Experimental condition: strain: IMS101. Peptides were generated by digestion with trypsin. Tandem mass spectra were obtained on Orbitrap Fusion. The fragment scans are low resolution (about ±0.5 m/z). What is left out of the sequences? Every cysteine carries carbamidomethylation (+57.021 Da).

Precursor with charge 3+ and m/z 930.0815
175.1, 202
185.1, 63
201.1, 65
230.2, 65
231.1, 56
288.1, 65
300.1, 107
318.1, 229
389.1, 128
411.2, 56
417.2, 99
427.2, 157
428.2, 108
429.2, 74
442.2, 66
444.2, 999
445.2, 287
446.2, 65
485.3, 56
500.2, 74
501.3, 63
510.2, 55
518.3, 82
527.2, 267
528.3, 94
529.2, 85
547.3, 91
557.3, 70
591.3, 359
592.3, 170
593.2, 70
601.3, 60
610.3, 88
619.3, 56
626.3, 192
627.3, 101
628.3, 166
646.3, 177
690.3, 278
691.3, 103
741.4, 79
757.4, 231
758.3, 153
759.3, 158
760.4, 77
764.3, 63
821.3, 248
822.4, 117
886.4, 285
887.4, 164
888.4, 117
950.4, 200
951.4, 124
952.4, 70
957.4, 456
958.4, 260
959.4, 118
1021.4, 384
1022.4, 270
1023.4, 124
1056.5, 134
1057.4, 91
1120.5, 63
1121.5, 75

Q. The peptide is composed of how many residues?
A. 27 residues long.

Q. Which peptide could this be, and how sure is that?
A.
  TTDVTGAIESFTADDGSVAEMVM[+15.9949]PGDR (confidence 99%)

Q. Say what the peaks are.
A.
- y1, 175.1
- b2-18, 185.1
- b3-18, 300.1
- b3, 318.1
- y7^2, 411.2
- b4, 417.2
- y4-17, 427.2
- y4, 444.2
- y4 iso1, 445.2
- b5-18, 500.2
- b5, 518.3
- a6, 547.3
- b6-18, 557.3
- y5, 591.3
- y5 iso1, 592.3
- b7-18, 628.3
- b7, 646.3
- y6, 690.3
- y6 iso1, 691.3
- b8-18, 741.4
- b8, 759.3
- b8 iso1, 760.4
- y7, 821.3
- y7 iso1, 822.4
- y8, 950.4
- y8 iso1, 951.4
- b10-18, 957.4
- b10-18 iso1, 958.4
- y9, 1021.4
- y9 iso1, 1022.4
- y10, 1120.5

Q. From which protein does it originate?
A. Elongation factor Tu (tuf, Q118Z2), residues 345 to 371.

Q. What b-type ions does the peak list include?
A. b3, b4, b5, b7 and b8.